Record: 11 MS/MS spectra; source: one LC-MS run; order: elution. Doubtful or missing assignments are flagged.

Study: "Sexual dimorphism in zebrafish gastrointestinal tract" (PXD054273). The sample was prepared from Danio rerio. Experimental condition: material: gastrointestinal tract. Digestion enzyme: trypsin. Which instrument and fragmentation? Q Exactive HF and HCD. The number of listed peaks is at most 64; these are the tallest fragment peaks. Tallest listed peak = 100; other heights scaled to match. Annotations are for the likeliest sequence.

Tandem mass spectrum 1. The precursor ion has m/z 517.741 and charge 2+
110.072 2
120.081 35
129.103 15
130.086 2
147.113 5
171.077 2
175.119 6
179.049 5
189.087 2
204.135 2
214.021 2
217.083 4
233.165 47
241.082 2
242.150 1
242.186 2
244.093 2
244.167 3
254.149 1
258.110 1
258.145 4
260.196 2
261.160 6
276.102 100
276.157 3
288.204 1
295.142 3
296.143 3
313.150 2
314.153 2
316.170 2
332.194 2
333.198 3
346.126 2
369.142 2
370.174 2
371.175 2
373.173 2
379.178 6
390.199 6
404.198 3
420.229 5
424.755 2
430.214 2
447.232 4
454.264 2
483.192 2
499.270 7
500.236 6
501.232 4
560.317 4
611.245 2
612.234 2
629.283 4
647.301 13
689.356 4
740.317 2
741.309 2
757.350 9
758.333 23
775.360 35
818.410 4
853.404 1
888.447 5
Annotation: 175.119 [y1 +R] | 447.232 [y4 +SQG] | 560.317 [y5 +L] | 689.356 [y6 +E] | 818.410 [y7 +E] | 217.083 [b2 +TD] | 346.126 [b3 +E] | 189.087 [a2]
Possible peptides:
1. TDEELSQGR	0.70

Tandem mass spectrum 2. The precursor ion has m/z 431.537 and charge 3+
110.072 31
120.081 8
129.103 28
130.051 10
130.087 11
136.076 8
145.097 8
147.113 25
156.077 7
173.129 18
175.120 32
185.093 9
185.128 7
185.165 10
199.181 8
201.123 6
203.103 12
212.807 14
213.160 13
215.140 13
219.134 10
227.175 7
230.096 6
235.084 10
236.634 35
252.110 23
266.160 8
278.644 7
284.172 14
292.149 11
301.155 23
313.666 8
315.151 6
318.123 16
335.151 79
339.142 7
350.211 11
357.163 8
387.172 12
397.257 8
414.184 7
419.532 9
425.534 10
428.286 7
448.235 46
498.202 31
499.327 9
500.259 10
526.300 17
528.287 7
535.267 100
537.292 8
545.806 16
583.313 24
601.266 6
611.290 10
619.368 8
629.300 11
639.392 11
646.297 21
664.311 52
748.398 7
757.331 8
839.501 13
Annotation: 175.120 [y1 +R] | 335.151 [y2 +C(cam)] | 448.235 [y3 +I] | 535.267 [y4 +S] | 664.311 [y5 +E] | 629.300 [b5] | 315.151 [b5 2+] | 318.123 [y2-NH3] | 646.297 [y5-H2O] | 757.331 [y6-H2O] | 387.172 [b3-H2O] | 500.259 [b4-H2O] | 611.290 [b5-H2O] | 414.184 [b7-H2O 2+] | 425.534 [p-H2O 3+] | 173.129 [internal SI-CO] | 201.123 [internal SI]
Possible peptides:
1. M(ox)KELE(-h2o)ESIC(cam)R	0.50
2. M(ox)KE(-h2o)LEESIC(cam)R	0.35
Too few site-determining ions to place the modification firmly.

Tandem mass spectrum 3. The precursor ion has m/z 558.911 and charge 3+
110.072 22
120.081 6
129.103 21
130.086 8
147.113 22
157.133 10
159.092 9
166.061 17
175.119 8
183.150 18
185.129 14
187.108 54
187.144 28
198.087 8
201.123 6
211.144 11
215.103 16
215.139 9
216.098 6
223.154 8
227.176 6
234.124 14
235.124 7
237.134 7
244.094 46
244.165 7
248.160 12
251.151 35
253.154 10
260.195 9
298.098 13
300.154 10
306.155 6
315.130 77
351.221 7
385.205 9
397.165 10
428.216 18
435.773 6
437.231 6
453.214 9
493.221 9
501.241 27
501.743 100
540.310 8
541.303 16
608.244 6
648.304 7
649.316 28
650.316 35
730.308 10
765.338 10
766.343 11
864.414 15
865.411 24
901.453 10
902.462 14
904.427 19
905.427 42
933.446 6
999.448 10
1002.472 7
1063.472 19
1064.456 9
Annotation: 175.119 [y1 +R] | 493.221 [y4 +M(ox)GN] | 608.244 [y5 +D] | 1063.472 [y9] | 730.308 [y12 2+ +VC(cam)H] | 215.103 [b2 +DV] | 187.108 [a2] | 110.072 [Imm-H] | 159.092 [Imm-W]
Possible peptides:
1. DVVC(cam)HPTAWDM(ox)GNR selected as M+1	0.50

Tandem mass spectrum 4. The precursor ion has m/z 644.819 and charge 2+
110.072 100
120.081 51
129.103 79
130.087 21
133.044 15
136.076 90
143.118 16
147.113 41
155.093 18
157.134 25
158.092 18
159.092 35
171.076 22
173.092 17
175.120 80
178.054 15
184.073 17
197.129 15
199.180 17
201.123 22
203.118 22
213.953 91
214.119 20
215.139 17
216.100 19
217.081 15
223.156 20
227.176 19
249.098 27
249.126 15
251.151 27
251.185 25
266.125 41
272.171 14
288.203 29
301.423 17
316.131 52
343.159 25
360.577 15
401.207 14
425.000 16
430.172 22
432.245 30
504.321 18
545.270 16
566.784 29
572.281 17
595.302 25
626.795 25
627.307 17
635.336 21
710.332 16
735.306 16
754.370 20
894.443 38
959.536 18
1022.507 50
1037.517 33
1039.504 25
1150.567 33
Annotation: 175.120 [y1 +R] | 595.302 [y4 +FIC(cam)] | 710.332 [y5 +D] | 894.443 [y7 +AL] | 1022.507 [y8 +Q] | 1150.567 [y9 +Q] | 266.125 [b2 +HQ] | 158.092 [y1-NH3] | 566.784 [y9-H2O 2+] | 249.098 [b2-NH3] | 110.072 [Imm-H] | 120.081 [Imm-F] | 133.044 [Imm-C(cam)]
Possible peptides:
1. HQQALDFIC(cam)R selected as M+1	0.99
Modified residues: carbamidomethylation on C9 | Molecular formula: C55H86N18O16S | Calculated monoisotopic mass: 1286.6190 Da | Intensity explained: 30% | Protein: Integrator complex assembly factor BRAT1 (brat1, Q1RLU1)

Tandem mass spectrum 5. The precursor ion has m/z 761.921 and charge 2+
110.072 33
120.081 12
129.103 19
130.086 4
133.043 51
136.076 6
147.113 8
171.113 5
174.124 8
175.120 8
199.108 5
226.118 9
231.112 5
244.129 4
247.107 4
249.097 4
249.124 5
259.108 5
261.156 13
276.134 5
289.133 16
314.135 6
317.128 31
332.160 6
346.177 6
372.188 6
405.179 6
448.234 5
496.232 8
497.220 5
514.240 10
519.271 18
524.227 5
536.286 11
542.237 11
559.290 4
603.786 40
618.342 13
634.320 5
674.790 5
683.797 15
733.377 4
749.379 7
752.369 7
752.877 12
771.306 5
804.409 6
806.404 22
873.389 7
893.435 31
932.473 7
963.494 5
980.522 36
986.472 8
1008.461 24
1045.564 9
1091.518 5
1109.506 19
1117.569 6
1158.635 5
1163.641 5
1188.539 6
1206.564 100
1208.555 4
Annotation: 175.120 [y1 +R] | 634.320 [y5] | 733.377 [y6 +V] | 804.409 [y7 +A] | 932.473 [y8 +Q] | 1045.564 [y9 +L] | 1158.635 [y10 +I] | 247.107 [b2-H2O] | 346.177 [b3-H2O] | 136.076 [Imm-Y]
Possible peptides:
1. YTVILQAVSEDKR selected as M+1	0.90
Modified residues: none | Molecular formula: C67H112N18O22 | Calculated monoisotopic mass: 1520.8199 Da | Intensity explained: 8% | Protein: Tenascin isoform X1 (tnca, A0AB32TRK9)

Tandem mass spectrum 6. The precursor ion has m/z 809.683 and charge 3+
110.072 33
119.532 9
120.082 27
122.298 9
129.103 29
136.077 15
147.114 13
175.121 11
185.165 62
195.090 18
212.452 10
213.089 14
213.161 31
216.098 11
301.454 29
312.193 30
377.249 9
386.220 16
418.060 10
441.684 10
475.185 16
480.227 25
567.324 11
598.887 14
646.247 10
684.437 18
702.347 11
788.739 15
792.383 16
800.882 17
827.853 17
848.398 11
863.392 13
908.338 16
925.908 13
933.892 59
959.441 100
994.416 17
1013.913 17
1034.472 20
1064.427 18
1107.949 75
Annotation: 175.121 [y1 +R] | 386.220 [y3 +PN] | 702.347 [y6 +SQT] | 959.441 [y8 +PC(cam)] | 480.227 [y8 2+] | 827.853 [y14 2+] | 933.892 [y16 2+ +PD] | 1013.913 [y17 2+ +C(cam)] | 1064.427 [y18 2+ +T] | 1107.949 [y19 2+ +S] | 213.161 [b2 +VL] | 185.165 [a2] | 213.089 [internal PD] | 216.098 [internal SQ] | 646.247 [internal PDAQPD(na)] | 120.082 [Imm-F]
Possible peptides:
1. VLSTC(cam)PDAQPDFDPC(cam)SQTPNR and a sodium ion in place of a proton (+21.982 Da), position not fixed by the fragments	0.40

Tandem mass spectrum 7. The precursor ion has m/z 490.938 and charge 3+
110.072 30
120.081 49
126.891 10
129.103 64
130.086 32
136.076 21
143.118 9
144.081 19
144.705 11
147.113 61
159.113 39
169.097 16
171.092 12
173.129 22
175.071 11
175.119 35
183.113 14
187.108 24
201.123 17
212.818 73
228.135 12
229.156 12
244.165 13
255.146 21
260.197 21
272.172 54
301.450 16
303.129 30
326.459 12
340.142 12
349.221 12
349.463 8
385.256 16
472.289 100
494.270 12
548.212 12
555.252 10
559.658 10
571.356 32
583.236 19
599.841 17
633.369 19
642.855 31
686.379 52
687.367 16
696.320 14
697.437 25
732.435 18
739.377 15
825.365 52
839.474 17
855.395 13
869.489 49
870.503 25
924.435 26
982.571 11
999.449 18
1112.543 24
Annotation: 147.113 [y1 +K] | 260.197 [y2 +I] | 633.369 [y5 +MEL] | 732.435 [y6 +V] | 869.489 [y7 +H] | 982.571 [y8 +I] | 642.855 [y11 2+ +SSQ] | 686.379 [y12 2+ +S] | 187.108 [b2 +VS] | 739.377 [b7] | 129.103 [y1-H2O] | 130.086 [y1-NH3] | 169.097 [b2-H2O] | 159.113 [a2] | 303.129 [internal SSQ] | 110.072 [Imm-H]
Possible peptides:
1. VSSSQIHVMELIK	0.99
Modified residues: none | Molecular formula: C64H111N17O20S | Calculated monoisotopic mass: 1469.7912 Da | Intensity explained: 36% | Protein: Amine oxidase (si:ch211-127i16.2, A0A8M9Q381)

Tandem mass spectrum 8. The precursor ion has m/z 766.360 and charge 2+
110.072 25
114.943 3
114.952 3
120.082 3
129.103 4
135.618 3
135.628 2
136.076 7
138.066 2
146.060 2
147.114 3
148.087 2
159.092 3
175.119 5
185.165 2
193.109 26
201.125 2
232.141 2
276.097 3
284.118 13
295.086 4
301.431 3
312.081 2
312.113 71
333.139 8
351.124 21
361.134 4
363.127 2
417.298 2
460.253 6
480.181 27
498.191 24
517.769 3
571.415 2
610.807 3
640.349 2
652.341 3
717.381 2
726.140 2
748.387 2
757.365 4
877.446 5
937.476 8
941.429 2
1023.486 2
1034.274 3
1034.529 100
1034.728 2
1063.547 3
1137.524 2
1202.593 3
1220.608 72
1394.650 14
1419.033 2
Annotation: nothing assigned
Possible peptides: not identified

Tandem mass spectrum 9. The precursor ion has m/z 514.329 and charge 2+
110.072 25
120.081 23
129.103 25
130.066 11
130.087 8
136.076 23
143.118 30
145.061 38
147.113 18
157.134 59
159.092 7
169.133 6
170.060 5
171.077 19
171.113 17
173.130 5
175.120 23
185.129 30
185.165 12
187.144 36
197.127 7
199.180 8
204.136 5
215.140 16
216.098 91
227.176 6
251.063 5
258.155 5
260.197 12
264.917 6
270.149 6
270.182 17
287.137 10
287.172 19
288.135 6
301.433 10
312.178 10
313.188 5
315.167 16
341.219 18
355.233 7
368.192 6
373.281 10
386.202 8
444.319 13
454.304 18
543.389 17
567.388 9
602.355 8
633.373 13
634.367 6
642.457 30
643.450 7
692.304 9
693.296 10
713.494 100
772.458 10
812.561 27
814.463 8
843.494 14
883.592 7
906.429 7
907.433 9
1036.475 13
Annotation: 147.113 [y1 +K] | 260.197 [y2 +L] | 373.281 [y3 +L] | 444.319 [y4 +A] | 543.389 [y5 +V] | 642.457 [y6 +V] | 713.494 [y7 +A] | 812.561 [y8 +V] | 883.592 [y9 +A] | 145.061 [b2 +SG] | 216.098 [b3 +A] | 315.167 [b4 +V] | 386.202 [b5 +A] | 129.103 [y1-H2O] | 130.087 [y1-NH3] | 368.192 [b5-H2O] | 287.172 [a4] | 270.182 [internal VAV] | 341.219 [internal AVAV]
Possible peptides:
1. SGAVAVVALLK	0.99
Modified residues: none | Molecular formula: C47H86N12O13 | Calculated monoisotopic mass: 1026.6437 Da | Intensity explained: 45% | Protein: Uncharacterized protein LOC563398 (tm4sf21b, A9UL52)

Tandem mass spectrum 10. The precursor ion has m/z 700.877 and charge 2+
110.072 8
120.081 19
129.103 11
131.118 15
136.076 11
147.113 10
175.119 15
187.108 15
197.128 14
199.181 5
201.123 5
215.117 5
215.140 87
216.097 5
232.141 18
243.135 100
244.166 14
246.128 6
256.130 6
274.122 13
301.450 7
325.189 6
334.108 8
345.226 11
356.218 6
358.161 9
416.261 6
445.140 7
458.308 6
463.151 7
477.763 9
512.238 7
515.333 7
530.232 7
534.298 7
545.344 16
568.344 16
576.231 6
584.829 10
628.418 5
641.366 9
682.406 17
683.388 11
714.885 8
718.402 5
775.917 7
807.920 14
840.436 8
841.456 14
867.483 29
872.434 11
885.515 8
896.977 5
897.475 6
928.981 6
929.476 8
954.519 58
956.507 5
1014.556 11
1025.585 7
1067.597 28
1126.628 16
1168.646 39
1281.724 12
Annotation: 147.113 [y1 +K] | 244.166 [y2 +P] | 568.344 [y5 +PNL] | 841.456 [y7 +C(cam)L] | 1025.585 [y9 +AL] | 1126.628 [y10 +T] | 274.122 [b2 +LC(cam)] | 129.103 [y1-H2O] | 246.128 [a2]
Possible peptides:
1. LC(cam)TALC(cam)LPNLPK selected as M+1	0.90
Modified residues: carbamidomethylation on C2 and carbamidomethylation on C6 | Molecular formula: C61H106N16O17S2 | Calculated monoisotopic mass: 1398.7363 Da | Intensity explained: 12% | Protein: E3 ubiquitin-protein ligase rnf213-alpha-like isoform X1 (LOC100537840, A0AC58J3W9)

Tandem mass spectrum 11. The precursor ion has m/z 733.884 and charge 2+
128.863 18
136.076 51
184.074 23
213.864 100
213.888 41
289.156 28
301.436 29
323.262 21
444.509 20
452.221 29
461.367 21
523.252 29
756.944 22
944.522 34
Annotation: 944.522 [y7] | 289.156 [b2 +(fo)-FL] | 452.221 [b3 +Y] | 523.252 [b4 +A] | 136.076 [Imm-Y]
Possible peptides:
1. (fo)-FLYAFLQMLHR	0.35